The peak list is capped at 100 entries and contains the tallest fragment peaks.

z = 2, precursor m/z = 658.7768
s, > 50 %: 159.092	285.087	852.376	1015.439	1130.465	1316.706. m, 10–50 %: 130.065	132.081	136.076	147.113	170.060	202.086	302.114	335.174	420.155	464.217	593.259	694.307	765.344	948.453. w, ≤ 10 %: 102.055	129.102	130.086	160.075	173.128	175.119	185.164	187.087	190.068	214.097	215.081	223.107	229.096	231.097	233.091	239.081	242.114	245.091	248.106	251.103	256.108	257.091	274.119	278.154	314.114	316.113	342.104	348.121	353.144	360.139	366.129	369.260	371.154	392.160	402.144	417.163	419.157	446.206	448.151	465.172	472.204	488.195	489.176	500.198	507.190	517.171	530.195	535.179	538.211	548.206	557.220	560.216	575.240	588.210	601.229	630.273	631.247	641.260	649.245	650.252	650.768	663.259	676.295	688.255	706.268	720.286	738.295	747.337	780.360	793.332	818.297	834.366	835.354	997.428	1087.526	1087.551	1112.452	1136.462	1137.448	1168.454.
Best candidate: WDYSATEEGMK - 99%
Mods: none
Monoisotopic mass: 1315.5391 Da
Explained intensity: 58%
Backbone bonds with an ion: 10 of 10
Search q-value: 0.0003
Measured neutral mass: 1315.539 Da
Order taken from the database: none
Ion assignments: immonium W = 159.092, y8 = 852.376, y9 = 1015.439, y10 = 1130.465, b2 = 302.114, y7 = 765.344, y6 = 694.307, y3 = 335.174, immonium Y = 136.076, y4 = 464.217, y5 = 593.259, y1 = 147.113, a2 = 274.119, y4-H2O = 446.206, y1-H2O = 129.102, y9-H2O = 997.428, y10-H2O = 1112.452, y2 = 278.154, y10-NH3(2+) = 557.220, int YS = 251.103, y8-H2O = 834.366, y1-NH3 = 130.086, y7-H2O = 747.337, int TEEG = 417.163, int YS-CO = 223.107, int EEG = 316.113, int TEE = 360.139, int YS-H2O = 233.091, b3 = 465.172, y6-H2O = 676.295, y8-NH3 = 835.354, int TE = 231.097, int DYS-H2O = 348.121, int DYS = 366.129, immonium E = 102.055

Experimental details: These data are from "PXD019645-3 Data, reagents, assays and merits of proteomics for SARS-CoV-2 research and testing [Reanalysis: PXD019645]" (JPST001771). Cell lysates digested, peptides fractionated into many fractions (possibly stable isotope labelled), analysed by LC-MS/MS on an Orbitrap Fusion Lumos; reanalysed with MaxQuant. Conditions of this sample: material: cells. The proteins had been digested by trypsin. Instrument | Orbitrap Fusion Lumos.